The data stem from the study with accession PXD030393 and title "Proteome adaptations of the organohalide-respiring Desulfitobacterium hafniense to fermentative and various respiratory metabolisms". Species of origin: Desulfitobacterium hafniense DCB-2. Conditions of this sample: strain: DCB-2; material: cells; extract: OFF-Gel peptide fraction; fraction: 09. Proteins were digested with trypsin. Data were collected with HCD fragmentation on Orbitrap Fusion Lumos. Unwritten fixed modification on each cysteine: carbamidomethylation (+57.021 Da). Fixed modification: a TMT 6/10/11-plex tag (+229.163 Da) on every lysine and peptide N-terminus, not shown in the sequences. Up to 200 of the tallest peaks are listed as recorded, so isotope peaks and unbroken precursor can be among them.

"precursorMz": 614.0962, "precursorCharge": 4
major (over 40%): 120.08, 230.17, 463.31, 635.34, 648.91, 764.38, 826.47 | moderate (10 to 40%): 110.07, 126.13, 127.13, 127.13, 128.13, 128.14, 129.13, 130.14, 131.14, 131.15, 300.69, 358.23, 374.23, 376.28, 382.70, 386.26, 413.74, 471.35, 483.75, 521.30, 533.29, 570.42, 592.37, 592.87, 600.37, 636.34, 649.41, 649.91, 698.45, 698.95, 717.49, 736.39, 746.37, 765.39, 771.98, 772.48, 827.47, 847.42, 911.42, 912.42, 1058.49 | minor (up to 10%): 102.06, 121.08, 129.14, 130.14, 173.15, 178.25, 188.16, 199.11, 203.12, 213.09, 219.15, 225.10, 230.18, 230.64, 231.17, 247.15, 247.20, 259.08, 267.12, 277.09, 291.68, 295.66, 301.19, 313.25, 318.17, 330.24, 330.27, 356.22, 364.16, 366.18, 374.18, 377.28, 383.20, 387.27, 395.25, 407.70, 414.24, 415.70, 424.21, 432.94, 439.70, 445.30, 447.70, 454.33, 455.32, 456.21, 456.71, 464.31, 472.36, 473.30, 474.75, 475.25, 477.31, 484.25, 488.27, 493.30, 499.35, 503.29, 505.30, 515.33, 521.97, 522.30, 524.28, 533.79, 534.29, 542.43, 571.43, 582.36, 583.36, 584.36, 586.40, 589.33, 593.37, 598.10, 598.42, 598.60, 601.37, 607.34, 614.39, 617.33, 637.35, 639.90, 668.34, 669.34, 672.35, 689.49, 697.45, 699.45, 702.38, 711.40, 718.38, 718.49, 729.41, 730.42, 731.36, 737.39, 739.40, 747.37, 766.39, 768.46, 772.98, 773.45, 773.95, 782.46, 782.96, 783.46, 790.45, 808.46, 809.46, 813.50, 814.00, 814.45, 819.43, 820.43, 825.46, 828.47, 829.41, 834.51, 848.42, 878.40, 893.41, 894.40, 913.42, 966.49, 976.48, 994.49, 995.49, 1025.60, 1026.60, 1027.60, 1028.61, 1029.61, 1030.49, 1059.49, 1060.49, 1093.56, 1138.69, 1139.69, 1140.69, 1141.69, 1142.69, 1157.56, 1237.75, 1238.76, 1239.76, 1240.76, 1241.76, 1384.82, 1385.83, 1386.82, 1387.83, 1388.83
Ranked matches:
* QFNEM(+31.99)FVLKPEHSK, strong
PTMs: dioxidation on M5 | Molecular formula: C103[13C]12H180N23[15N]3O30S | Matched intensity: 64% | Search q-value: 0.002 | Protein: Anaerobic ribonucleoside-triphosphate reductase (Dhaf_0351, B8G1P5) | Organism: Desulfitobacterium hafniense | Neutral mass: 2452.356 Da
Annotated peaks: 376.28 -> y_1 +K; 463.31 -> y_2 +S; 600.37 -> y_3 +H; 300.69 -> y_3^2; 729.41 -> y_4 +E; 826.47 -> y_5 +P; 413.74 -> y_5^2; 592.37 -> y_6^2 +K; 395.25 -> y_6^3; 648.91 -> y_7^2 +L; 432.94 -> y_7^3; 698.45 -> y_8^2 +V; 771.98 -> y_9^2 +F; 358.23 -> b_1 +Q; 505.30 -> b_2 +F; 911.42 -> b_5 +NEM(+31.99); 1058.49 -> b_6 +F; 1157.56 -> b_7 +V; 814.45 -> b_9^2 +LK; 445.30 -> y_2-H2O; 582.36 -> y_3-H2O; 291.68 -> y_3-H2O^2; 711.40 -> y_4-H2O; 808.46 -> y_5-H2O; 583.36 -> y_6-H2O^2; 639.90 -> y_7-H2O^2; 488.27 -> b_2-NH3; 731.36 -> b_4-NH3; 893.41 -> b_5-H2O; 894.40 -> b_5-NH3; 330.24 -> a_1; 477.31 -> a_2; 1030.49 -> a_6; 219.15 -> int(FV-CO); 225.10 -> int(HS); 247.15 -> int(FV); 364.16 -> int(PEH); 455.32 -> int(KP); 471.35 -> int(LK); 570.42 -> int(VLK); 584.36 -> int(KPE); 697.45 -> int(LKPE); 717.49 -> int(FVLK); 102.06 -> immonium E; 110.07 -> immonium H; 120.08 -> immonium F; 230.17 -> whole tag; 126.13 -> tag reporter; 127.13 -> tag reporter; 127.13 -> tag reporter; 128.13 -> tag reporter; 128.14 -> tag reporter; 129.13 -> tag reporter; 129.14 -> tag reporter; 130.14 -> tag reporter; 130.14 -> tag reporter; 131.14 -> tag reporter; 131.15 -> tag reporter; 121.08 -> immonium F 13C; 231.17 -> whole tag 13C; 301.19 -> y_3^2 13C; 377.28 -> y_1 13C; 414.24 -> y_5^2 13C; 464.31 -> y_2 13C; 472.36 -> int(LK) 13C; 571.43 -> int(VLK) 13C; 592.87 -> y_6^2 13C; 593.37 -> y_6^2 13C2; 601.37 -> y_3 13C; 649.41 -> y_7^2 13C; 649.91 -> y_7^2 13C2; 698.95 -> y_8^2 13C; 699.45 -> y_8^2 13C2; 718.49 -> int(FVLK) 13C; 730.42 -> y_4 13C; 772.48 -> y_9^2 13C; 772.98 -> y_9^2 13C2; 809.46 -> y_5-H2O 13C; 827.47 -> y_5 13C; 828.47 -> y_5 13C2; 912.42 -> b_5 13C; 913.42 -> b_5 13C2; 1059.49 -> b_6 13C; 1060.49 -> b_6 13C2